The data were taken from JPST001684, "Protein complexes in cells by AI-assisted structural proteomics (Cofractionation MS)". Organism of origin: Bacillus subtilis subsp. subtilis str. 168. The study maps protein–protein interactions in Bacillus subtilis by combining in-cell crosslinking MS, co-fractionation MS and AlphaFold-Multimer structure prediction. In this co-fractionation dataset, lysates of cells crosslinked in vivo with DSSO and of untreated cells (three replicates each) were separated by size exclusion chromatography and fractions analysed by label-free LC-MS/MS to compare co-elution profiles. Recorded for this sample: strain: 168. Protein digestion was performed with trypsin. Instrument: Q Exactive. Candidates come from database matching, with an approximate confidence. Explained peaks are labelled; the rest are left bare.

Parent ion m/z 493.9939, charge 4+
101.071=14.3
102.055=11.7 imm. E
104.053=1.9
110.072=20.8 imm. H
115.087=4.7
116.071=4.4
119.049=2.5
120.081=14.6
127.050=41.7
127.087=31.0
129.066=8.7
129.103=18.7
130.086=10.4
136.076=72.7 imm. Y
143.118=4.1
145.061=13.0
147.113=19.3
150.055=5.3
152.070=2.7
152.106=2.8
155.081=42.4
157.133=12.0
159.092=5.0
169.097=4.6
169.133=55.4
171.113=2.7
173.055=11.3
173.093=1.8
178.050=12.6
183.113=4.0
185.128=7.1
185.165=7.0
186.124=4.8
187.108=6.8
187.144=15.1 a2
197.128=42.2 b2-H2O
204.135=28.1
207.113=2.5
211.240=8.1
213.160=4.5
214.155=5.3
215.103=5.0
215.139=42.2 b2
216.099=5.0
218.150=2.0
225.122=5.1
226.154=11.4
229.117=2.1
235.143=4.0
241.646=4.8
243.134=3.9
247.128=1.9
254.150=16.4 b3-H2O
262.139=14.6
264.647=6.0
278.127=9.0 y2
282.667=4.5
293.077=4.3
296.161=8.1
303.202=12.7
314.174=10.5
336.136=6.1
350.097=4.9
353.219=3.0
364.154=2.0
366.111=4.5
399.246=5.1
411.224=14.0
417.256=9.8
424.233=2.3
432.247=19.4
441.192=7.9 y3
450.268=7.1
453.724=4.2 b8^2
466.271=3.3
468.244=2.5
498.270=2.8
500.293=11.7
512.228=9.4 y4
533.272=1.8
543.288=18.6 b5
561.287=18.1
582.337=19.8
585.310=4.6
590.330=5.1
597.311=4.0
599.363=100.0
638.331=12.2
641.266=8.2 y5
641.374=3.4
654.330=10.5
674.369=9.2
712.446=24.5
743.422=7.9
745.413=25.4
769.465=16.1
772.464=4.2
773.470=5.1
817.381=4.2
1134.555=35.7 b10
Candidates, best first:
* LTGRDPEHIDVVEAYCR (prob. 99%)
Modified residues: none; Formula: C84H133N25O28S; Calculated monoisotopic mass: 1971.9473 Da; Share of listed intensity explained: 26%; Cleavages seen: 8 of 16; Measured neutral mass: 1971.946 Da; Stretches of unproven order: L1-T2, G3-D5, P6-H8, I9-D10, C16-R17